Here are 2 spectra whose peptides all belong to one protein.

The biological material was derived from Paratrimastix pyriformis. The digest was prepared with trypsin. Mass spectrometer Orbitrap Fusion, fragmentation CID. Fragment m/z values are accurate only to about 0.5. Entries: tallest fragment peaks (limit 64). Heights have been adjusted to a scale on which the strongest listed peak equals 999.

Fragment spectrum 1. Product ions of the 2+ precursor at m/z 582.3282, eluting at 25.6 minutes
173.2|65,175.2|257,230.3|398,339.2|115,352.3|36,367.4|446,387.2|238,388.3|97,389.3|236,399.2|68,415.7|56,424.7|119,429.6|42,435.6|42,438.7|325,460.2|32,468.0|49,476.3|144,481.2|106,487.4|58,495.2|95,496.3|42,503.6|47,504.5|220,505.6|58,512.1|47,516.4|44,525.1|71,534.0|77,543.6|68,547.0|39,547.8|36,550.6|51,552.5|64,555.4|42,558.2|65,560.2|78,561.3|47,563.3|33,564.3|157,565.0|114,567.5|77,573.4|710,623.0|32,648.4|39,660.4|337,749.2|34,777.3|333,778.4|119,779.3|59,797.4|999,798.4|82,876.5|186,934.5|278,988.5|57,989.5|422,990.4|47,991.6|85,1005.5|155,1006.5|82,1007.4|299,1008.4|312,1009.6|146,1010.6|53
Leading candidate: (tmt)-HHSGEVLR (confident, 99%)
Fragment assignments: y(7) 797.4, b(1) 367.4, b(7) 989.5, y(6) 660.4, b(5) 777.3, b(6)++ 438.7, y(1) 175.2, y(3) 387.2, b(5)++ 389.3, b(2) 504.5, b(6) 876.5, a(2) 476.3, b(5) isotope 778.4, a(1) 339.2, y(7) isotope 798.4, y(7)++ 399.2, b(2) isotope 505.6, b(7) isotope 990.4, y(4) 516.4, y(5)-H2O 555.4, b(4) 648.4, a(3) 563.3

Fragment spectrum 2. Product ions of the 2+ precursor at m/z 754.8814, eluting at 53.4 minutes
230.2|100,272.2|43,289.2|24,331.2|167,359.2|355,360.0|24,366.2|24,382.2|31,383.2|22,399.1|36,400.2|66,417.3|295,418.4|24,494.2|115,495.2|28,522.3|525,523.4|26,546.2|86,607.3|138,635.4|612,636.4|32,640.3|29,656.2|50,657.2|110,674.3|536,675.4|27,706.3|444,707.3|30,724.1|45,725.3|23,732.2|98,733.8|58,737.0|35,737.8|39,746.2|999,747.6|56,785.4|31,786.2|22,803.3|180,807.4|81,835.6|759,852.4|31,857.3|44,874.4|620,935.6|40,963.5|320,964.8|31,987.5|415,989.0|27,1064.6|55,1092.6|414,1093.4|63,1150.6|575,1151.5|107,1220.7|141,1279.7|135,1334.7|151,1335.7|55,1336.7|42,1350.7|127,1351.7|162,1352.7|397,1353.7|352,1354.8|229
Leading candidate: (tmt)-EYIAEQEQNR (confident, 99%)
Fragment assignments: p-H2O++ 746.2, b(5) 835.6, y(7) 874.4, b(3) 635.4, y(9) 1150.6, y(5) 674.3, b(2) 522.3, b(4) 706.3, y(8) 987.5, b(7) 1092.6, b(1) 359.2, b(6) 963.5, y(3) 417.3, y(6) 803.3, a(1) 331.2, b(9) 1334.7, b(8) 1220.7, a(3) 607.3, y(8)++ or a(2) 494.2, y(5)-NH3 657.2, y(9) isotope 1151.5, y(4) 546.2, a(5) 807.4, y(3)-NH3 400.2, a(7) 1064.6, b(9) isotope 1335.7, y(2)-NH3 272.2, a(6) 935.6, b(3) isotope 636.4, y(6)-H2O 785.4, b(4) isotope 707.3, y(5) isotope 675.4, b(2) isotope 523.4, y(2) 289.2, y(3) isotope 418.4

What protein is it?
Lactate dehydrogenase (PAPYR_7734, A0ABQ8UGB2).